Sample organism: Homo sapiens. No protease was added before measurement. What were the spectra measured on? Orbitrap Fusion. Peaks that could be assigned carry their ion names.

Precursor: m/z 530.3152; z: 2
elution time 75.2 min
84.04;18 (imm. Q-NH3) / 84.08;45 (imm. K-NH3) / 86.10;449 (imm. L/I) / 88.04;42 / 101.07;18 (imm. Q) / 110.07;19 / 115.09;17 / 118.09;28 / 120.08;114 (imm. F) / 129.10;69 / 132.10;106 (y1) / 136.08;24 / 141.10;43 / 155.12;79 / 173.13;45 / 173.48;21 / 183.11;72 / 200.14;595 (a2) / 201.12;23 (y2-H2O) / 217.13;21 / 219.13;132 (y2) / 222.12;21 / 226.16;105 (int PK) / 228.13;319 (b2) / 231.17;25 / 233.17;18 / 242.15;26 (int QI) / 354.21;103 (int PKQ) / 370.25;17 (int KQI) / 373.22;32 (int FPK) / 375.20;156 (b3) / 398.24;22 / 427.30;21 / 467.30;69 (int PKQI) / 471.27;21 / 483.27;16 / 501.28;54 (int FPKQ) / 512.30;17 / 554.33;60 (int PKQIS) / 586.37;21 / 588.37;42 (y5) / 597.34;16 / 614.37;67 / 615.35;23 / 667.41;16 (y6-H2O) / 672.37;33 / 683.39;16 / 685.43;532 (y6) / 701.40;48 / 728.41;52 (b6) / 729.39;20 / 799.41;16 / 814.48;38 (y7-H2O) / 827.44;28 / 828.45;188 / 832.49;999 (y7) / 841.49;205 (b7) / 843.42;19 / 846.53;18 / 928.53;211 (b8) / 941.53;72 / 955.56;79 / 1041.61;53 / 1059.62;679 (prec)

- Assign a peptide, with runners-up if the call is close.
  NIFPKQISL (very strong, 99%)

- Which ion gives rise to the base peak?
  The annotation at m/z 832.49 is y7, which stands for the last 7 residues (FPKQISL), charge 1+.